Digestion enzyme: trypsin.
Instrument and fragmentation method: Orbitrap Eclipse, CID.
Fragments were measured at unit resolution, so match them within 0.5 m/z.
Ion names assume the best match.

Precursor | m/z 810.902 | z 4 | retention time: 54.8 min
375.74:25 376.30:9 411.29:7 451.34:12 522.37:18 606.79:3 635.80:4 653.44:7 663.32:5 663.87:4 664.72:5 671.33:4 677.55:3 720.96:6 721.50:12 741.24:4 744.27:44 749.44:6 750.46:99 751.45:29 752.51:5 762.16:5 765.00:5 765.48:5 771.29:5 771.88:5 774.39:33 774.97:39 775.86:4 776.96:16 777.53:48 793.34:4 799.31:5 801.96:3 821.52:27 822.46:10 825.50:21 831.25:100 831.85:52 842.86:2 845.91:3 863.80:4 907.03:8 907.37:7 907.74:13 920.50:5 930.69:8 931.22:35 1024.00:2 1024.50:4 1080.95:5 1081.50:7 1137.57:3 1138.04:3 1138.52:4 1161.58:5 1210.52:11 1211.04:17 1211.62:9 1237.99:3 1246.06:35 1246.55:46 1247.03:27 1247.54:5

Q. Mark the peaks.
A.
451.34 y1
522.37 y2
653.44 y3
750.46 y4
375.74 y4²⁺
821.52 y5
920.50 y6
842.86 b13²⁺
1024.00 b16²⁺
774.39 b18³⁺
1211.04 b19²⁺
1246.55 b20²⁺
831.25 b20³⁺
931.22 b23³⁺
751.45 y4 iso1

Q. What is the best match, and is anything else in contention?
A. [TMTpro]-YDAANHHVISNASC[Carbamidomethyl]TTNC[Carbamidomethyl]VAPMAK[TMTpro] - firm

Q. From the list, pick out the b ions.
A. b13, b16, b18, b19, b20 and b23.

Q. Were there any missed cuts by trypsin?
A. Zero.

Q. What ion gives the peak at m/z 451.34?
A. mz=451.34; ion=y1; description=the last residue (K), charge 1+

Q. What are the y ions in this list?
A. y1, y2, y3, y4, y5 and y6.